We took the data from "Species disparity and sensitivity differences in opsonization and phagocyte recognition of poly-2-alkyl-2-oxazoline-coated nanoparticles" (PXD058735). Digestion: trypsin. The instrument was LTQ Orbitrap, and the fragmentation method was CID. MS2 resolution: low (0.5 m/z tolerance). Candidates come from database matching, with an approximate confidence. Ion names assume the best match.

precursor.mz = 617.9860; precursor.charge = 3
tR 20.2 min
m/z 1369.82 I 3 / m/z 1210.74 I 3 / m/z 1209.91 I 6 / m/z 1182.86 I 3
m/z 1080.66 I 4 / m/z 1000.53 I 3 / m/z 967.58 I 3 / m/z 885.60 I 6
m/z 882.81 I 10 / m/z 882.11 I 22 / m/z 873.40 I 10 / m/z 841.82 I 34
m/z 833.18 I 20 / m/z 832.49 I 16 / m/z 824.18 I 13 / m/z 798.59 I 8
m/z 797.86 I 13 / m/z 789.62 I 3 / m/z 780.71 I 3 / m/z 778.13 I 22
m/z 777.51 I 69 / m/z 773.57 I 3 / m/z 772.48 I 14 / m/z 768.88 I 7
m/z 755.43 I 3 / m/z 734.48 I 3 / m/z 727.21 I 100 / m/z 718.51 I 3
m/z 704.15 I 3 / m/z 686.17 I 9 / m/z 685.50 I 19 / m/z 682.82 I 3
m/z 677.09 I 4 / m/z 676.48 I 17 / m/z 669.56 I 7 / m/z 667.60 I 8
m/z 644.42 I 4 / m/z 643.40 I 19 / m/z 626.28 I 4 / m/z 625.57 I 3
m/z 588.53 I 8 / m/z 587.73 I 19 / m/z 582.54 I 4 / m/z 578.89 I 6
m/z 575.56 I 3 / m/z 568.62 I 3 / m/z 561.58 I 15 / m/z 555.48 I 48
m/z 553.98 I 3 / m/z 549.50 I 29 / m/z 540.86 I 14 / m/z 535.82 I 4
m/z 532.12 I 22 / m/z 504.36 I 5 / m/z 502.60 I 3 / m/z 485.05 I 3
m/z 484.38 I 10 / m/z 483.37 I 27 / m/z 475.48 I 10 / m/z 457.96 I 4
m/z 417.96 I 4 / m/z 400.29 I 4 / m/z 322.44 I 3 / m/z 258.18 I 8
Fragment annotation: y3 (258.18), y5 (483.37), y6 (643.40), y6²⁺ (322.44), y7 (772.48), y8 (885.60), y9 (1000.53), y13²⁺ (727.21), y14²⁺ (777.51), y15²⁺ (841.82), y15³⁺ (561.58), b4 (400.29), b9 (967.58), b10 (1080.66), b10²⁺ (540.86), b12 (1369.82), b12²⁺ (685.50), b14²⁺ (797.86), b16²⁺ (882.11), y6-NH3 (626.28), y7-NH3 (755.43), y15-H2O²⁺ (832.49), y15-H2O³⁺ (555.48), b9-H2O²⁺ (475.48), b10-H2O²⁺ (532.12), b12-H2O²⁺ (676.48), b16-H2O²⁺ or b16-NH3²⁺ (873.40), y6 13C (644.42), y7 13C (773.57)
Top hit: GLQTPQRADLEC(+57.02)PKPAA
Estimated probability: 0.99
Modifications: carbamidomethylation on C12
Chemical formula: C78H130N24O26S
Monoisotopic mass: 1850.9309 Da
Precursor error: +2.9 ppm
Intensity explained: 68%
Cleavages seen: 10 of 16
Neutral mass: 1850.936 Da
Peptide ends: one end was not made by the enzyme
Order not fixed by the main ion series: G1-L2, P5-A8, P13-K14, P15-A16